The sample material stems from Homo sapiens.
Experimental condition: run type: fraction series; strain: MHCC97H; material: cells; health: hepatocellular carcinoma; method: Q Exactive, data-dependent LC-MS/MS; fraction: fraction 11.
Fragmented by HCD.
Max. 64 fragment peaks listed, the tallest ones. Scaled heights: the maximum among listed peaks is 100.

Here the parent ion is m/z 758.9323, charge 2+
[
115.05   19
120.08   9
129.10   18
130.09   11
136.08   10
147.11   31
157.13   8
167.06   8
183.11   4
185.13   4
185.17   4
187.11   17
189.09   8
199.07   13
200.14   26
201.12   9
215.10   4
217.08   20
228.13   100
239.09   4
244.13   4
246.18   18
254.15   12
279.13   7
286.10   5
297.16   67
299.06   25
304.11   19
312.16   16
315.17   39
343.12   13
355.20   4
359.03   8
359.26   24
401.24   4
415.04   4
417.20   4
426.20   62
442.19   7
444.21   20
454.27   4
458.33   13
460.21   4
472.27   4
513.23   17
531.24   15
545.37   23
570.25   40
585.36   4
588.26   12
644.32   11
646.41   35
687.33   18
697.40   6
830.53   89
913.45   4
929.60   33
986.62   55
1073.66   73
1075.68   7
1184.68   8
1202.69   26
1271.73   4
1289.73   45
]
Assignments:
147.11 → y1
246.18 → y2
359.26 → y3
458.33 → y4
545.37 → y5
646.41 → y6
830.53 → y8
929.60 → y9
986.62 → y10
1073.66 → y11
1202.69 → y12
1289.73 → y13
115.05 → b1
228.13 → b2
315.17 → b3
444.21 → b4
531.24 → b5
588.26 → b6
687.33 → b7
129.10 → y1-H2O
130.09 → y1-NH3
1184.68 → y12-H2O
1271.73 → y13-H2O
297.16 → b3-H2O
426.20 → b4-H2O
513.23 → b5-H2O
570.25 → b6-H2O
200.14 → a2
157.13 → int. AL-CO
183.11 → int. IS-H2O
185.13 → int. AL
187.11 → int. SV
189.09 → int. TS
199.07 → int. SE-H2O
201.12 → int. IS
217.08 → int. SE
244.13 → int. SGV
286.10 → int. SES-H2O
304.11 → int. SES
401.24 → int. LTSV
417.20 → int. ISES
Possible peptides:
1. [Carbamyl]-AISESGVALTSVLVK, probability 0.99
PTMs: carbamylation on the N-terminus; Cleavages seen: 13 of 14; Order not fixed by the main ion series: A8-L9